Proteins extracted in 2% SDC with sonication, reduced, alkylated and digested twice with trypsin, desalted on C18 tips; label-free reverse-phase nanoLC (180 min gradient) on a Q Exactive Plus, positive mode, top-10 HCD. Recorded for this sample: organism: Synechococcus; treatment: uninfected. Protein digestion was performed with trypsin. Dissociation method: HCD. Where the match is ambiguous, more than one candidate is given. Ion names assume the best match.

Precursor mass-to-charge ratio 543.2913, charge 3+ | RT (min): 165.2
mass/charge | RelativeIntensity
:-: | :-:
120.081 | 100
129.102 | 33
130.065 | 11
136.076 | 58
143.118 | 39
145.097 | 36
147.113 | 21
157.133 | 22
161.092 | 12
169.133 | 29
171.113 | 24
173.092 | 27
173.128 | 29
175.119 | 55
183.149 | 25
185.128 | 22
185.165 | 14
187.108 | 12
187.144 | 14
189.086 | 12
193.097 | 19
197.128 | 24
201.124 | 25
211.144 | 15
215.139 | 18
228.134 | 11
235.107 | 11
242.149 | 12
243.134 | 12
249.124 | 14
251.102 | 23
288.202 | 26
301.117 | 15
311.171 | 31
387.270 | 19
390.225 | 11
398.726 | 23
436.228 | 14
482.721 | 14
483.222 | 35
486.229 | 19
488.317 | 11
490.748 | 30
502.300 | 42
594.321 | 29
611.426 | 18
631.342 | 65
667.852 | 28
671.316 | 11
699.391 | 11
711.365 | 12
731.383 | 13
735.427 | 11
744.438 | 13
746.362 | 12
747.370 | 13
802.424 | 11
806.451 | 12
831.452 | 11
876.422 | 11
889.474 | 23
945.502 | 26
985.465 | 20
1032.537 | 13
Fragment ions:
m/z 175.12: y1 +R
m/z 288.20: y2 +I
m/z 387.27: y3 +V
m/z 502.30: y4 +D
m/z 631.34: y5 +E
m/z 831.45: y7 +SL
m/z 945.50: y9 +GG
m/z 1032.54: y10 +S
m/z 173.09: b2 +TA
m/z 436.23: y8-NH3++
m/z 145.10: a2
m/z 242.15: a3
m/z 311.17: internal-PVN
Shortlist: {"TAPVNLSGGSLEDVIR": "99%"}
Molecular formula: C69H118N20O25; Monoisotopic mass: 1626.8577 Da; Precursor error: -3.5 ppm; Intensity explained: 26%; Cleavages seen: 9 of 15; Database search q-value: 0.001; Order not shown by the fragments: T1-A2, P3-L6, S10-L11